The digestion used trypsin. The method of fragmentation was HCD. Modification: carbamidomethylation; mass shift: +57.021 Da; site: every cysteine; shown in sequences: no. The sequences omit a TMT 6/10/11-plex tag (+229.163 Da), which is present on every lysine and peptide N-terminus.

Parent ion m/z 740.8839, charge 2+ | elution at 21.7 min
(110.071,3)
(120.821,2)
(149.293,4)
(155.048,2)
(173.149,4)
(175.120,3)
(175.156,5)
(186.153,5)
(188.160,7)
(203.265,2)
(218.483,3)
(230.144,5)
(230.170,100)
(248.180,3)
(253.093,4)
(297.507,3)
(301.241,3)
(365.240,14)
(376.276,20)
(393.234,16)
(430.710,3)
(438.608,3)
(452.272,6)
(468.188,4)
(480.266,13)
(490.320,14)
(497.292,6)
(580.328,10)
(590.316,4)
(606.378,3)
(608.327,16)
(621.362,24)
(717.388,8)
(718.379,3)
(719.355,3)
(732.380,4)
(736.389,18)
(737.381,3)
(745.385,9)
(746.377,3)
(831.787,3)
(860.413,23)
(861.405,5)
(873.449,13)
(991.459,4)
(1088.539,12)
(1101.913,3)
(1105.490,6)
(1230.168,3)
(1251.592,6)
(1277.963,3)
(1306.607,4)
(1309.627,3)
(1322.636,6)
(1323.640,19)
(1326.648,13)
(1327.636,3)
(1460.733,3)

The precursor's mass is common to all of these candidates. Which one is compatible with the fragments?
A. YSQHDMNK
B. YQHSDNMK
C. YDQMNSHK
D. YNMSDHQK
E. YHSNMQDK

A, sequence YSQHDMNK.

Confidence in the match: 0.99
Peak annotations:
- 110.071: H immonium
- 230.170: tag ion
- 253.093: HD internal
- 365.240: a1
- 376.276: y1
- 393.234: b1
- 430.710: b5++
- 452.272: a2
- 468.188: SQHD internal
- 480.266: b2
- 490.320: y2
- 580.328: a3
- 590.316: b3-H2O
- 608.327: b3
- 621.362: y3
- 717.388: a4
- 718.379: y4-H2O
- 719.355: y4-NH3
- 732.380: prec-NH3++
- 736.389: y4
- 745.385: b4
- 860.413: b5
- 873.449: y5
- 991.459: b6
- 1088.539: y7
- 1105.490: b7